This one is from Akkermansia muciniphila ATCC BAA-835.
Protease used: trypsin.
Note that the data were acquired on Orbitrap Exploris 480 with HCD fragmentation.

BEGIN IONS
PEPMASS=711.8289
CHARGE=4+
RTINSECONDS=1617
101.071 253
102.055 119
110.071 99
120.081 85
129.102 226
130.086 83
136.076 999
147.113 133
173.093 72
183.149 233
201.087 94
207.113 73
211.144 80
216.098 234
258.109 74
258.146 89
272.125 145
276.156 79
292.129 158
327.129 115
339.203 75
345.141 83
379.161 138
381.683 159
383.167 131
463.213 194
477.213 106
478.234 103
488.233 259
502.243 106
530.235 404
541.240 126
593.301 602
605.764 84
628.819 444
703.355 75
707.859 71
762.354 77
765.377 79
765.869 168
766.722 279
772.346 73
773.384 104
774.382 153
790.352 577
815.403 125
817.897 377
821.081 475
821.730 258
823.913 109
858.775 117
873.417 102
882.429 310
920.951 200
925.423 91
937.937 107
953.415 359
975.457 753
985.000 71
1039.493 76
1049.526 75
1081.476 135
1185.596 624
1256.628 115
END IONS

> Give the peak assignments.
{"101.071": "immonium Q", "102.055": "immonium E", "110.071": "immonium H", "120.081": "immonium F", "129.102": "y1-H2O", "130.086": "y1-NH3", "136.076": "immonium Y", "147.113": "y1", "183.149": "internal PI-CO", "211.144": "internal PI", "216.098": "internal SQ", "258.109": "internal QE", "258.146": "y2-H2O", "276.156": "y2", "292.129": "internal YQ", "327.129": "internal QES-H2O", "345.141": "internal QES", "379.161": "internal SQY", "383.167": "b4", "477.213": "b8^2", "478.234": "y4", "488.233": "y8^2", "502.243": "a5", "530.235": "b5", "541.240": "b9^2", "593.301": "y10^2", "605.764": "b10^2", "628.819": "y11^2", "762.354": "a7", "765.377": "y13-H2O^2", "765.869": "y13-NH3^2", "774.382": "y13^2", "790.352": "b7", "817.897": "y14^2", "873.417": "y15-H2O^2", "925.423": "a8", "937.937": "y16-NH3^2", "953.415": "b8", "975.457": "y8", "1081.476": "b9", "1185.596": "y10", "1256.628": "y11"}

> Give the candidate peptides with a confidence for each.
TSGHFPYYQESQYAPIPERDAMEK, 99%

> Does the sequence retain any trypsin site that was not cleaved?
Yes: after R19 (1 in all).